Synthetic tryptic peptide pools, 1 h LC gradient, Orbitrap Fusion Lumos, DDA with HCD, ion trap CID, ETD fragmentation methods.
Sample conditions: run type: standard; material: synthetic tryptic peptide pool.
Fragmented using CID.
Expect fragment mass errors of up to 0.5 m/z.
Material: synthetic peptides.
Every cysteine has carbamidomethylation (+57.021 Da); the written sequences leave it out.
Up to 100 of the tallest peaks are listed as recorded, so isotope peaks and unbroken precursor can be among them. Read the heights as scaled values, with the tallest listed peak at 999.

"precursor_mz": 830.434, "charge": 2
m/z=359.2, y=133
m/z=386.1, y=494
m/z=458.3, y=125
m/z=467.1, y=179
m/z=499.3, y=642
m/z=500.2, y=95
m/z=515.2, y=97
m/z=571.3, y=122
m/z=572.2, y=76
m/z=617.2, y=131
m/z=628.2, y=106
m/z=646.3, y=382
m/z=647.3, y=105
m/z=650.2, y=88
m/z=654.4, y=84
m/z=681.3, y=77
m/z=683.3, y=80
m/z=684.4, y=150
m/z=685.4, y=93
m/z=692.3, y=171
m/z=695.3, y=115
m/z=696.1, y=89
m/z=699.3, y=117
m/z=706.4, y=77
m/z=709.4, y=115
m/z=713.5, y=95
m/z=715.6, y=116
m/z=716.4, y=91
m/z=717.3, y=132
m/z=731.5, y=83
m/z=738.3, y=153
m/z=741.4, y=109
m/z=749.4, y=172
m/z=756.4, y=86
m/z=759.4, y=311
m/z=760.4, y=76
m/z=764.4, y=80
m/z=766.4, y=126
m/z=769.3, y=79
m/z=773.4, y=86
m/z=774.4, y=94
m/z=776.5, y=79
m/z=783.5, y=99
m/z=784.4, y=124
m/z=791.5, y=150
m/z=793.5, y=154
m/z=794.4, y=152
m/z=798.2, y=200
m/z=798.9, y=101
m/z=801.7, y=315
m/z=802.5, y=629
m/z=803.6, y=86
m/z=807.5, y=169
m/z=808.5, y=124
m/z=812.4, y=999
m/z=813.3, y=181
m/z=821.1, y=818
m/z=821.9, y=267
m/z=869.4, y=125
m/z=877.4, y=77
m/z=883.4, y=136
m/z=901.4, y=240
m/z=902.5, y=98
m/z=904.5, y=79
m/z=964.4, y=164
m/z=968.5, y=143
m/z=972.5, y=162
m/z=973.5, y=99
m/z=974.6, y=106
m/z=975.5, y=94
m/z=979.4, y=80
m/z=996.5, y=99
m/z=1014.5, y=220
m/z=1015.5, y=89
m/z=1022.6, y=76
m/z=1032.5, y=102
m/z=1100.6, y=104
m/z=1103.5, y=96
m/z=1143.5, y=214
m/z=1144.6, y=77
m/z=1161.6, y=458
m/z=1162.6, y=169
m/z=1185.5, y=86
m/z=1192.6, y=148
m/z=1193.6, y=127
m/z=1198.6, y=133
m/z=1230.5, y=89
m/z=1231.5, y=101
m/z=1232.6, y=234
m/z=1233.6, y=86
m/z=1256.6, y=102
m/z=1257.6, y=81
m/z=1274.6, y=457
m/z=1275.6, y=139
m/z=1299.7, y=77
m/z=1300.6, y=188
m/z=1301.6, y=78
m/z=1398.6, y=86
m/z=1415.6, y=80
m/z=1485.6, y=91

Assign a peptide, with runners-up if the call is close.
VVQMVAQLVSEDVDK
Match probability: 99%

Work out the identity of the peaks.
821.1 p-H2O²⁺; 692.3 y6; 738.3 b7-H2O; 791.5 y7; 968.5 b9; 458.3 b4; 869.4 b8; 628.2 b6; 1032.5 y9; 1103.5 y10; 1398.6 b13; 756.4 b7; 773.4 y7-H2O; 731.5 y13²⁺; 904.5 y8; 1299.7 b12

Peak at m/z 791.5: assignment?
The peak at m/z 791.5 is y7: the last 7 residues (VSEDVDK), charge 1+.